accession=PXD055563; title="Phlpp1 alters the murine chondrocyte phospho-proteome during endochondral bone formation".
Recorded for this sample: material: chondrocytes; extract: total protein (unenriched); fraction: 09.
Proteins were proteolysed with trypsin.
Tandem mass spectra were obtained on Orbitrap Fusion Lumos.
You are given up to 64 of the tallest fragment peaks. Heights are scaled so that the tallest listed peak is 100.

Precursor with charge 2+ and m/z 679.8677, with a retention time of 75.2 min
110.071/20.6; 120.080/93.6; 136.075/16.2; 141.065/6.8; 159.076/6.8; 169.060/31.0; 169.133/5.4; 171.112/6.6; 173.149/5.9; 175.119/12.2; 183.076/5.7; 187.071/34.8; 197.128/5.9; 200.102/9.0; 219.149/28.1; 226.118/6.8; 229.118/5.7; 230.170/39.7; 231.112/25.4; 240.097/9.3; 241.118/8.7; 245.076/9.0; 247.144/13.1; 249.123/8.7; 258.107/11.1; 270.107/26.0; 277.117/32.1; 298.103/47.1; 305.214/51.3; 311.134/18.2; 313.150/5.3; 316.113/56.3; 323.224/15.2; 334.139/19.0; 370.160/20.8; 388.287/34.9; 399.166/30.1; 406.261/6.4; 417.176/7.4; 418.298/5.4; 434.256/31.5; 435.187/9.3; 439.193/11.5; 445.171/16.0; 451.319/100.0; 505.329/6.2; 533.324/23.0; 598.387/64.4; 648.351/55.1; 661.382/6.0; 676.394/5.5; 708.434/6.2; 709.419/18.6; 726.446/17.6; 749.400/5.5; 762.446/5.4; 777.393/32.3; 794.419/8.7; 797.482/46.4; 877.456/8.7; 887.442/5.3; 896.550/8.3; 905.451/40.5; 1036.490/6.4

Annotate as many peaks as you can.
451.319 y1; 598.387 y2; 726.446 y3; 797.482 y4; 896.550 y5; 187.071 b2; 316.113 b3; 708.434 y3-H2O; 709.419 y3-NH3; 169.060 b2-H2O; 298.103 b3-H2O; 445.171 b4-H2O; 159.076 a2; 171.112 int. VA; 200.102 int. AQ; 219.149 int. FV-CO; 247.144 int. FV; 249.123 int. EF-CO; 277.117 int. EF; 334.139 int. GEF; 120.080 imm F; 305.214 cleaved tag

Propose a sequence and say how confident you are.
EGEFVAQFK(+304.21)
How sure: 99%